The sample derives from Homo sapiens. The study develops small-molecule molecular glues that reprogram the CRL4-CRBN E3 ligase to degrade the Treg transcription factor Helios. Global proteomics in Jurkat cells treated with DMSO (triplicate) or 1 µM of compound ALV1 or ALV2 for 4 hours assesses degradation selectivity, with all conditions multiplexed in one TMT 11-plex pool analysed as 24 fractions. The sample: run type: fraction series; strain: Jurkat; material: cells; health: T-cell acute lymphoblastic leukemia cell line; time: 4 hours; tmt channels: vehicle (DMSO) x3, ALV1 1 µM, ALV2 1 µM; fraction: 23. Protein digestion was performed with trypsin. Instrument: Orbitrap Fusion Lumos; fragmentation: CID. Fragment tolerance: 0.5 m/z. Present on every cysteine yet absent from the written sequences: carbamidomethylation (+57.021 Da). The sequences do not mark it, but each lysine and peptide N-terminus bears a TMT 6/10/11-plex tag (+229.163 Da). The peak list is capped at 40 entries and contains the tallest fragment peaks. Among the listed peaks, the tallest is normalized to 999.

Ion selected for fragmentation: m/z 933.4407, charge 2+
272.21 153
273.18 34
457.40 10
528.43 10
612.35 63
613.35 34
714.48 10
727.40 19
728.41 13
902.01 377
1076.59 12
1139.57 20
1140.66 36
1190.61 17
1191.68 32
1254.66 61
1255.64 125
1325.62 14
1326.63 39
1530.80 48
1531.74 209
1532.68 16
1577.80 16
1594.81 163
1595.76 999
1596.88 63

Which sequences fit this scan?
VQAWYM(ox)DDAPGDPR (firm, 99%)

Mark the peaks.
| m/z | ion |
|---|---|
| 272.21 | y2 |
| 457.40 | b2 |
| 528.43 | b3 |
| 612.35 | y6 |
| 714.48 | b4 |
| 727.40 | y7 |
| 1139.57 | b7 |
| 1254.66 | b8 |
| 1325.62 | b9 |
| 1577.80 | b12-NH3 |
| 1594.81 | b12 |

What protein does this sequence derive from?
Acireductone dioxygenase (ADI1, Q9BV57), residues 2 to 15.